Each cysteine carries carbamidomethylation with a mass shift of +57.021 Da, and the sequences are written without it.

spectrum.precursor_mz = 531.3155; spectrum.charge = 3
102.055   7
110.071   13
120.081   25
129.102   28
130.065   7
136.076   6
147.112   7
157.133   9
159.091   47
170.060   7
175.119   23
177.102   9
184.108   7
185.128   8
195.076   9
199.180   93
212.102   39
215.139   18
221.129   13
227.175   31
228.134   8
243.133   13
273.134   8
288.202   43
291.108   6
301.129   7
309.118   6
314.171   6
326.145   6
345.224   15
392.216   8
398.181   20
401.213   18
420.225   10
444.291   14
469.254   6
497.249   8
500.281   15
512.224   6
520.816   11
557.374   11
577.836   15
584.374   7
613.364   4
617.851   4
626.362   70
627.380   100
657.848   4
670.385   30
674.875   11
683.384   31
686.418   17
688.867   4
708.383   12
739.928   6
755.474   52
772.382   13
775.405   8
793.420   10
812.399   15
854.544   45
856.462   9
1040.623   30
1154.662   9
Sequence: LLNPNWVKPLEIR 99%
Modifications: none; Calculated monoisotopic mass: 1590.9246 Da; Precursor mass error: +0.0 ppm; Share of listed intensity explained: 67%; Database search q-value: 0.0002; Stretches of unproven order: P9-E11
Annotation: y1 (175.119), y2 (288.202), y5 (627.380), y6 (755.474), y7 (854.544), y8 (1040.623), y8^2+ (520.816), y9 (1154.662), y9^2+ (577.836), y10^2+ (626.362), y11^2+ (683.384), y12^2+ (739.928), b2 (227.175), y10-NH3^2+ (617.851), y11-NH3^2+ (674.875), a2 (199.180), internal NP-CO (184.108), internal NP (212.102), internal LE-CO (215.139), internal LN (228.134), internal LE (243.133), internal NW-CO (273.134), internal NW (301.129), internal NPN (326.145), internal PNW (398.181), internal PNWV (497.249), internal NPNW (512.224), imm(E) (102.055), imm(W) (159.091)

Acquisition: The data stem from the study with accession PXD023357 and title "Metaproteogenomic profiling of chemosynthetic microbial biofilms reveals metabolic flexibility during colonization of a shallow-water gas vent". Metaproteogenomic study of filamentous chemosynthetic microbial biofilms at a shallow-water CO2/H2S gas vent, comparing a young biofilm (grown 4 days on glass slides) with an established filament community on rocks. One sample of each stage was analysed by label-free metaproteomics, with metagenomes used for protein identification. The sample: organism: microbial mat metagenome (Epsilon- and Gammaproteobacteria); material: filamentous microbial biofilm; setting: shallow-water marine gas vent, about 3 m depth; extract: total protein, Laemmli buffer and urea, in-gel trypsin digest; method: label-free nanoLC-MS/MS, C18, Q Exactive HF, data-dependent acquisition. Proteolytic enzyme: trypsin.